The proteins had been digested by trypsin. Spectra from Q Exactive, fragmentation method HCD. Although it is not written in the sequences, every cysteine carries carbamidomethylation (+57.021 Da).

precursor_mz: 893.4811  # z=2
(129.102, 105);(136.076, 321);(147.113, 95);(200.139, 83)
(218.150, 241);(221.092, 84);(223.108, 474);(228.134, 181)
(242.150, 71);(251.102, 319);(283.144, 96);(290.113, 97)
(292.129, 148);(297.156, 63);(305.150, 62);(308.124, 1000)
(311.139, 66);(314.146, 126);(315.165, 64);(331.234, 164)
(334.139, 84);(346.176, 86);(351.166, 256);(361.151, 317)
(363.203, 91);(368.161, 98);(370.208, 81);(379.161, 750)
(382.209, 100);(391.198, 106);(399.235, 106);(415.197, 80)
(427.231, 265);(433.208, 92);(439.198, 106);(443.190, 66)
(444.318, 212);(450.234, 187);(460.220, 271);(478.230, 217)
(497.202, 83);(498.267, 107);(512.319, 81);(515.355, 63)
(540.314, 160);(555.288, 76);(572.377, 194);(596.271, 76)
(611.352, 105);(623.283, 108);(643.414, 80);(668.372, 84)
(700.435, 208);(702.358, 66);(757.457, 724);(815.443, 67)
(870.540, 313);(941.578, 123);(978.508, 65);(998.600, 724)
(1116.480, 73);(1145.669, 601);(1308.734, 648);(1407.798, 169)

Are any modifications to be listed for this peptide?
No, none.

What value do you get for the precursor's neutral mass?
1784.948 Da = 2 × (m/z − 1.00728).

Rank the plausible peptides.
SYGAVYFGAIGGAGALIAK
Estimated probability: 99%

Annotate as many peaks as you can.
147.11: y1 | 218.15: y2 | 331.23: y3 | 444.32: y4 | 515.36: y5 | 572.38: y6 | 643.41: y7 | 700.44: y8 | 757.46: y9 | 870.54: y10 | 941.58: y11 | 998.60: y12 | 1145.67: y13 | 1308.73: y14 | 1407.80: y15 | 251.10: b2 | 308.12: b3 | 379.16: b4 | 478.23: b5 | 129.10: y1-H2O | 200.14: y2-H2O | 290.11: b3-H2O | 361.15: b4-H2O | 460.22: b5-H2O | 623.28: b6-H2O | 223.11: a2 | 351.17: a4 | 450.23: a5 | 221.09: internal YG | 228.13: internal GAV | 242.15: internal GAI | 283.14: internal YF-CO | 292.13: internal YGA | 311.14: internal YF | 368.16: internal YFG | 391.20: internal YGAV | 439.20: internal YFGA | 136.08: immonium Y

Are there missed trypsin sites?
No.

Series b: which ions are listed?
b2, b3, b4 and b5.

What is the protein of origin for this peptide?
Hydro-lyase, Fe-S type, tartrate/fumarate subfamily, beta subunit (Cthe_3091, A3DK07, Acetivibrio thermocellus), residues 115 to 133.

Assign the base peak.
That's b3 at m/z 308.124, in other words the first 3 residues (SYG), charge 1+.